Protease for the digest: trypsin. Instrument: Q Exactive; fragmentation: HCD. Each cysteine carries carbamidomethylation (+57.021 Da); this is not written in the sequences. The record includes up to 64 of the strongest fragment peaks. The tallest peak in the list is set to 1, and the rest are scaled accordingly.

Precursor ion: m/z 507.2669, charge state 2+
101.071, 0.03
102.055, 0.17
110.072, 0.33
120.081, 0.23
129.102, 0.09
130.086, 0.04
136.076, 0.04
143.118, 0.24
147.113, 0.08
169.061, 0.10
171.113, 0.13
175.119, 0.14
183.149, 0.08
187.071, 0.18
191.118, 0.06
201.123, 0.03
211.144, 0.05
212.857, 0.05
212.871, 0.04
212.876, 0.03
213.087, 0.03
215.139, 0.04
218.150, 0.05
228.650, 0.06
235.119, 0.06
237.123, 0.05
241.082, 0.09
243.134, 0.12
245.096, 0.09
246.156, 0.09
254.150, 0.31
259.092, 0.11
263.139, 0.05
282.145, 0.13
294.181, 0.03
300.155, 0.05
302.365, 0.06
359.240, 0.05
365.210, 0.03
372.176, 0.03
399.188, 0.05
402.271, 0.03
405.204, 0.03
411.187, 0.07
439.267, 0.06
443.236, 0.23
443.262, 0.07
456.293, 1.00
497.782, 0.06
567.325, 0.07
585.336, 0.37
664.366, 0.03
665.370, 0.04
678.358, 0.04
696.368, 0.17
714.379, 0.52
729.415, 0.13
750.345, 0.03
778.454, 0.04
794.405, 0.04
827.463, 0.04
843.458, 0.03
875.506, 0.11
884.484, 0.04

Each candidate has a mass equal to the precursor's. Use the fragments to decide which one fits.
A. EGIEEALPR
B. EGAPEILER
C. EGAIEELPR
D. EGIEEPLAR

Chosen: D (EGIEEPLAR).

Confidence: confident
Fragment assignments: 102.06 [a1], 143.12 [int. GI-CO], 169.06 [b2-H2O], 171.11 [int. GI], 175.12 [y1], 183.15 [int. PL-CO], 187.07 [b2], 211.14 [int. PL], 215.14 [int. IE-CO], 228.65 [y4++], 241.08 [int. EE-H2O], 243.13 [int. IE], 246.16 [y2], 259.09 [int. EE], 282.15 [b3-H2O], 300.16 [b3], 359.24 [y3], 372.18 [int. IEE], 411.19 [b4-H2O], 439.27 [y4-NH3], 456.29 [y4], 567.33 [y5-H2O], 585.34 [y5], 696.37 [y6-H2O], 714.38 [y6], 827.46 [y7], 884.48 [y8]